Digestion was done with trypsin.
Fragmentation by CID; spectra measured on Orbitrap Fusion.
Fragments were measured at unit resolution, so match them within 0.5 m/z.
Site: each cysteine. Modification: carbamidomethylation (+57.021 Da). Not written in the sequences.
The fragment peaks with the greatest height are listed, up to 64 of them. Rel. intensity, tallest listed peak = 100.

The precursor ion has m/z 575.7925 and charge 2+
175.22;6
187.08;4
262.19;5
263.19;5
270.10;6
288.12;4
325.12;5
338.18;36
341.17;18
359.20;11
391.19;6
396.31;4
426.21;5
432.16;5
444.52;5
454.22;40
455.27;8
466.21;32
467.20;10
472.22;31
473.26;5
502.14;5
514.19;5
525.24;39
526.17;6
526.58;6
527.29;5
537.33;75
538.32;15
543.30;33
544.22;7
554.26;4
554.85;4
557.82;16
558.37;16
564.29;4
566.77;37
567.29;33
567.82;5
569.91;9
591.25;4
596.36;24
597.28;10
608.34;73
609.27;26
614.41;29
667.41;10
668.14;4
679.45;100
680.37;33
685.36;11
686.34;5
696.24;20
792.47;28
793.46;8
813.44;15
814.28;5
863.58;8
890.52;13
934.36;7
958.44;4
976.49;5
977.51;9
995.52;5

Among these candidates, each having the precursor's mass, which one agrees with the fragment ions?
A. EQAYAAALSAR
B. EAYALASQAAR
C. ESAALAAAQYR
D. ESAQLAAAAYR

Answer: C
Per candidate, the matched b and y ions number 2 for A, 3 for B, 19 for C and 8 for D.

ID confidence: 0.99
Fragment annotation: y1 at 175.22, b3-H2O at 270.10, b3 at 288.12, y2 at 338.18, b4-H2O at 341.17, b4 at 359.20, b5-H2O at 454.22, b5-H2O 13C at 455.27, y3 at 466.21, y3 13C at 467.20, b5 at 472.22, b5 13C at 473.26, b6-H2O at 525.24, b6-H2O 13C at 526.17, y4 at 537.33, y4 13C at 538.32, b6 at 543.30, b6 13C at 544.22, precursor-H2O^2 at 566.77, y5-NH3 at 591.25, b7-H2O at 596.36, b7-H2O 13C at 597.28, y5 at 608.34, y5 13C at 609.27, b7 at 614.41, b8-H2O at 667.41, y6 at 679.45, y6 13C at 680.37, b8 at 685.36, b8 13C at 686.34, y7 at 792.47, y7 13C at 793.46, b9 at 813.44, b9 13C at 814.28, y8 at 863.58, b10-H2O at 958.44, b10 at 976.49